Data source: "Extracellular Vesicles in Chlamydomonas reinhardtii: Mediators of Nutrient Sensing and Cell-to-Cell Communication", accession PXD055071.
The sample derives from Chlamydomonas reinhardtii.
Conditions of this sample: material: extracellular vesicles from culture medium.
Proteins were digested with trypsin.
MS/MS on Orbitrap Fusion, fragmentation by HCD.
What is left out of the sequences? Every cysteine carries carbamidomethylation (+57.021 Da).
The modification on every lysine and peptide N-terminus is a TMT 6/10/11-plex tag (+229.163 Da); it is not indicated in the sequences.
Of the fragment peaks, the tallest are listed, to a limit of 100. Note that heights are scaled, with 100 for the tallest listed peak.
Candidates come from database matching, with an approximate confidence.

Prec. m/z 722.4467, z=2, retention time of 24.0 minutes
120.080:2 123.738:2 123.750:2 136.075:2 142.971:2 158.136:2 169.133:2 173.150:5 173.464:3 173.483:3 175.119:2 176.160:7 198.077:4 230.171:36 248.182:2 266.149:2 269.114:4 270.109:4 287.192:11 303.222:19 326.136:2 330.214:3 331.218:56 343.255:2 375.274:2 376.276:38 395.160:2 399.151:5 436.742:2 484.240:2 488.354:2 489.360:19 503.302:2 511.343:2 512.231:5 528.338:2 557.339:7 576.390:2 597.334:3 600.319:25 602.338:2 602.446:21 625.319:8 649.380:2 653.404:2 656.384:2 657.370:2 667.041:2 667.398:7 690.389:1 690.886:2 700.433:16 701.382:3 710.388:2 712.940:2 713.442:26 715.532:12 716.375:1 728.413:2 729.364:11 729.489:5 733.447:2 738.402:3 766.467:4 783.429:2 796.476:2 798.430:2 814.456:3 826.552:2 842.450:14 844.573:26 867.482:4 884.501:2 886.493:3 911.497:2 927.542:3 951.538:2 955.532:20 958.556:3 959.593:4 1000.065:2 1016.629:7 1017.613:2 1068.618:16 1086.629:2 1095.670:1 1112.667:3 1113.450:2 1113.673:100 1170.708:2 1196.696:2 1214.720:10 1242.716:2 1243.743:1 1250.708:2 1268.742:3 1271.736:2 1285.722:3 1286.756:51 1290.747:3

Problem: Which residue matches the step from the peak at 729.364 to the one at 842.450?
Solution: The spacing of 113.086 matches leucine or isoleucine (L/I), whose residue mass is 113.084.

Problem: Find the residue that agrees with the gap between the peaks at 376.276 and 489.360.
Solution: The spacing comes out at 113.084. That corresponds to leucine or isoleucine (L/I), residue mass 113.084.

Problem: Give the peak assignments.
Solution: 230.171 intact tag, 270.109 int. PGD, 303.222 a1, 331.218 b1, 376.276 y1, 399.151 int. PGDE, 489.360 y2, 557.339 y8^2+, 600.319 b4, 602.446 y3, 625.319 int. PGDEIL, 713.442 prec-H2O^2+, 715.532 y4, 729.364 b5, 814.456 a6, 842.450 b6, 844.573 y5, 927.542 a7, 955.532 b7, 959.593 y6, 1016.629 y7, 1068.618 b8, 1095.670 y8-H2O, 1113.673 y8

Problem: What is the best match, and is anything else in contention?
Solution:
1) TPGDEILIK [99%]

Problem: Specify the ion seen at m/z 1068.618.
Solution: What appears at m/z 1068.618 is b8, namely the first 8 residues (TPGDEILI), charge 1+.

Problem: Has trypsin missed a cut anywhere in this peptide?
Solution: No, none.